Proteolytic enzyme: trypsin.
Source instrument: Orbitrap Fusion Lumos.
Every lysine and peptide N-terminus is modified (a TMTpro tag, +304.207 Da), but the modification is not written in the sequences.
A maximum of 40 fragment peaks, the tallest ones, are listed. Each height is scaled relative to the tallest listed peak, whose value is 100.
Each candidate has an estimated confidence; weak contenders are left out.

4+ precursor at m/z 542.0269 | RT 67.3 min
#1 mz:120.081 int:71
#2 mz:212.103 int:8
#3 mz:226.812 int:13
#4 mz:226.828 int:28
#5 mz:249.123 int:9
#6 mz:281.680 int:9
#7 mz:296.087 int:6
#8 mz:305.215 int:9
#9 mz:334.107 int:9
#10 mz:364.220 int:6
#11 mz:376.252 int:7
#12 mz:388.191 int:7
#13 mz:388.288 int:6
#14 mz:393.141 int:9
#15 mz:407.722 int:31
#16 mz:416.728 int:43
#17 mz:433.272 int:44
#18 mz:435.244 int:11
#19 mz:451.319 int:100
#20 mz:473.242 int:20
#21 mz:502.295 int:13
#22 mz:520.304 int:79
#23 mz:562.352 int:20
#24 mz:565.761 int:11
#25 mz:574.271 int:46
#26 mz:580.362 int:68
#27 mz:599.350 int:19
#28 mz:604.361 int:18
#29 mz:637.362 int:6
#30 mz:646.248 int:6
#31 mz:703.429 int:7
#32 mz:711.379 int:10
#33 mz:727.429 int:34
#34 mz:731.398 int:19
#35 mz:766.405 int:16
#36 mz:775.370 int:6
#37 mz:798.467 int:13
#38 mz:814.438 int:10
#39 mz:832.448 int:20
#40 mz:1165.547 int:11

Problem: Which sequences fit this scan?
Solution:
1) QSPNTMSDMAAFEK (99%)

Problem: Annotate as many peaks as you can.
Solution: 120.081 immonium F | 212.103 internal-PN | 281.680 y2-H2O^2 | 305.215 cleaved tag | 334.107 internal-MSD | 364.220 y3^2 | 433.272 b1 | 451.319 y1 | 502.295 b2-H2O | 520.304 b2 | 562.352 y2-H2O | 580.362 y2 | 599.350 b3-H2O | 646.248 internal-PNTMSD | 727.429 y3 | 731.398 b4 | 798.467 y4 | 814.438 b5-H2O | 832.448 b5 | 1165.547 b8